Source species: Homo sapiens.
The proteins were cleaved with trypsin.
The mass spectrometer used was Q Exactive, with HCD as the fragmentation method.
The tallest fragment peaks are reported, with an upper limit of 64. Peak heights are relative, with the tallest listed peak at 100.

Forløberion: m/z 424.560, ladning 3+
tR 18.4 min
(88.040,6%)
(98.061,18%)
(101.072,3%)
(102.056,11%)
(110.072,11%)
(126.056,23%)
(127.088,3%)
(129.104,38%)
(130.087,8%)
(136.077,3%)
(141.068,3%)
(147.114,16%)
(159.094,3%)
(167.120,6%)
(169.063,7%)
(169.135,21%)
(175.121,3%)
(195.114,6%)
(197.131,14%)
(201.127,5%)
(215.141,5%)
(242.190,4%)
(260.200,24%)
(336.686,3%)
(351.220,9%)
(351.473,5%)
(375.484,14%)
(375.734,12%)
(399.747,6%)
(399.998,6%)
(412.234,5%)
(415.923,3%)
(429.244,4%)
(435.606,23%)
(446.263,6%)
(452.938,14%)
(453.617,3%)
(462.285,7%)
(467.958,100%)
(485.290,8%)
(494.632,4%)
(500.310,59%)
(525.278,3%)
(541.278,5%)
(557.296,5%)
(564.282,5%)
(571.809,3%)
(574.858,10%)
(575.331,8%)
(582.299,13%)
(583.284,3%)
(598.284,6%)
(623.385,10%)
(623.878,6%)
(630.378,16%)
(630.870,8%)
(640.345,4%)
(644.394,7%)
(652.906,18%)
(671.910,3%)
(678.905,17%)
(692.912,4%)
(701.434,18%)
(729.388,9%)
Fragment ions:
mz,ion
147.11,y1
260.20,y2
446.26,y4
336.69,y6++
729.39,y7
429.24,y8++
571.81,y11++
129.10,y1-H2O
130.09,y1-NH3
242.19,y2-H2O
557.30,y5-H2O
169.06,b2-H2O
525.28,b5-H2O
582.30,b6-H2O
583.28,b6-NH3
102.06,a1
88.04,imm D
Matches:
  EGDLKGPEADIK (prob. 0.99)
Molecular formula: C54H90N14O21 | Calculated mass: 1270.6405 Da | Protein's organism: Homo sapiens | Observed mass: 1270.658 Da | Termini: one end was not made by the enzyme